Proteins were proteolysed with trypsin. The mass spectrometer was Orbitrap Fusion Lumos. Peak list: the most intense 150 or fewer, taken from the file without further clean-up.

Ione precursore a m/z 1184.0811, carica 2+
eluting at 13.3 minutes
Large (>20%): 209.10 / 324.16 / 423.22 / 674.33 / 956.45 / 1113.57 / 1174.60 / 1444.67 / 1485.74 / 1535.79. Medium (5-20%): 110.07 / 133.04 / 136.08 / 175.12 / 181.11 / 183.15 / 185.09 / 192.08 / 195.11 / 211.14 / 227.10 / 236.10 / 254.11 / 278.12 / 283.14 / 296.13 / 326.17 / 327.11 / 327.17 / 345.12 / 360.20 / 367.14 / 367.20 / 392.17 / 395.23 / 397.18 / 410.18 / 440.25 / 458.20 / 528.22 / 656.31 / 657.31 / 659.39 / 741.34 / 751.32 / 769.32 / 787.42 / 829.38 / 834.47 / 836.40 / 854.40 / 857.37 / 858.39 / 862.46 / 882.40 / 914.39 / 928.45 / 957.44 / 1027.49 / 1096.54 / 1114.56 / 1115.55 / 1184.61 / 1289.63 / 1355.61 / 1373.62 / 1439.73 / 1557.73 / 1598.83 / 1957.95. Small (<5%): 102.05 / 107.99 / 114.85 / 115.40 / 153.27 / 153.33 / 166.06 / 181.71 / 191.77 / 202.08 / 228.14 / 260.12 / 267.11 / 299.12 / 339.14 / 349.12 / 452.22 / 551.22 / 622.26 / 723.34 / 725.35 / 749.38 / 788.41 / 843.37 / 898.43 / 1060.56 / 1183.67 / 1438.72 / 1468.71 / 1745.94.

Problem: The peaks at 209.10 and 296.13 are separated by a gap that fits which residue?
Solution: Difference 87.03, in line with serine (S) (residue mass 87.03).

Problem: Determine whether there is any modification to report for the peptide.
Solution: Yes. Modification(s): carbamidomethylation on C13.

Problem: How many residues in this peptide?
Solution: Length: 21 residues.

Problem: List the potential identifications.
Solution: AHSNPDFLPVDNC(cam)LQSVLGQR (99%)

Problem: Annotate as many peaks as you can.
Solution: Imm-H (110.07), Imm-C(cam) (133.04), y1 (175.12), a2 (181.11), b2 (209.10), b3-H2O (278.12), b3 (296.13), int HSN (339.14), y3 (360.20), b4-H2O (392.17), b4 (410.18), b6 (622.26), y6 (659.39), a7 (741.34), b7-H2O (751.32), b7 (769.32), b8 (882.40), y18-H2O^2 (1027.49), y9 (1060.56), y10 (1174.60), y11 (1289.63), y13-NH3 (1468.71), y13 (1485.74), y14 (1598.83), y17 (1957.95)

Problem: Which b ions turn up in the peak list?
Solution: b2, b3, b4, b6, b7 and b8.

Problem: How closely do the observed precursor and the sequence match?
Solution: theoretical_mz=1184.0791; error=+1.7 ppm.